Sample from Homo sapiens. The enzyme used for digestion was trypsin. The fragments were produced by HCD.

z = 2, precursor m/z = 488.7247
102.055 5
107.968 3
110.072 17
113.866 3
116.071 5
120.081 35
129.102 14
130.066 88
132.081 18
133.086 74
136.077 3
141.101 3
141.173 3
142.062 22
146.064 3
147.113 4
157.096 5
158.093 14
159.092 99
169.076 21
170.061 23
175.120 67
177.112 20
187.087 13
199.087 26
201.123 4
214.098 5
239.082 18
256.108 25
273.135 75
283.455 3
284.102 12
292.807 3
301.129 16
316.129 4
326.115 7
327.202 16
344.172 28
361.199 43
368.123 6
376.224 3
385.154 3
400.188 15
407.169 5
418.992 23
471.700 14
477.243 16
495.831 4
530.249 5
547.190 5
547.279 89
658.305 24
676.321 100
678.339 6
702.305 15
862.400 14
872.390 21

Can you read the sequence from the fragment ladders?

For precursor m/z 488.7247 and charge 2+: neutral mass 975.435 Da.

y ions read from the C-terminal end; the starting point is water plus a proton (19.018):
y1 175.120: +156.102 = R
y2 361.199: +186.079 = W
y3 547.279: +186.080 = W
y4 676.321: +129.042 = perhaps E
y5 862.400: +186.079 = W
Final y -> MH+: 114.04 = N

Result: NW{129.042}WWR, incomplete where a mass is shown.

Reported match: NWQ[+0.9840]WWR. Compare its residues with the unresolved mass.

129.042 Da is Q[+0.9840], whose residues add up to 129.043.
Peptide mass: 975.435 Da (calculated).

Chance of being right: 99%
Explained peaks: 175.120 -> y1, 361.199 -> y2, 547.279 -> y3, 676.321 -> y4, 862.400 -> y5, 301.129 -> b2, 158.093 -> y1-NH3, 344.172 -> y2-NH3, 530.249 -> y3-NH3, 284.102 -> b2-NH3, 273.135 -> a2, 316.129 -> int WQ[+0.9840], 159.092 -> immonium W